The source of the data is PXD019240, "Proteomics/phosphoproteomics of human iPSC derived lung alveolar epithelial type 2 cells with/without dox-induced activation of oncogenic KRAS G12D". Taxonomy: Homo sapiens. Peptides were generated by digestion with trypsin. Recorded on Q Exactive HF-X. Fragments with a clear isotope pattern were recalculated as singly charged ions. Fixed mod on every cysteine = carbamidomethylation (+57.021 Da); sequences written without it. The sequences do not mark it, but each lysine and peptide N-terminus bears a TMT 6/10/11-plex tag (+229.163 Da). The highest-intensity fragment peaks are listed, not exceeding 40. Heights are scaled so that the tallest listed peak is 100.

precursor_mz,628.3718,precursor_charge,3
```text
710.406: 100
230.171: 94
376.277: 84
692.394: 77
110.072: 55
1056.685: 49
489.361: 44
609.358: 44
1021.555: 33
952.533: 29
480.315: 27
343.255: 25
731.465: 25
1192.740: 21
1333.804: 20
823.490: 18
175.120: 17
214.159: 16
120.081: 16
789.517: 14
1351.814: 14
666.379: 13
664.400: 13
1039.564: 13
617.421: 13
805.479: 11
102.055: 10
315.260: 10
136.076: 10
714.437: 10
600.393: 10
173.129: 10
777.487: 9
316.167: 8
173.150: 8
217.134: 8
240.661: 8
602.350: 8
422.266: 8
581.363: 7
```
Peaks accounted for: 376.28 -> y1 +K; 489.36 -> y2 +L; 617.42 -> y3 +Q; 731.47 -> y4 +N; 343.26 -> b1 +I; 480.32 -> b2 +H; 240.66 -> b2++; 609.36 -> b3 +E; 710.41 -> b4 +T; 823.49 -> b5 +I; 952.53 -> b6 +E; 1039.56 -> b7 +S; 600.39 -> y3-NH3; 714.44 -> y4-NH3; 692.39 -> b4-H2O; 805.48 -> b5-H2O; 1021.56 -> b7-H2O; 315.26 -> a1; 581.36 -> a3; 102.06 -> immonium E; 110.07 -> immonium H; 230.17 -> intact tag
Proposed peptides:
#1 IHETIESINQLK	almost certain, 99%
Modifications: only the fixed ones; Formula: C78[13C]8H145N19[15N]2O25; Cleavages seen: 11 of 11; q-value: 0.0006; Observed mass: 1882.094 Da; Residues whose order the peaks leave open: none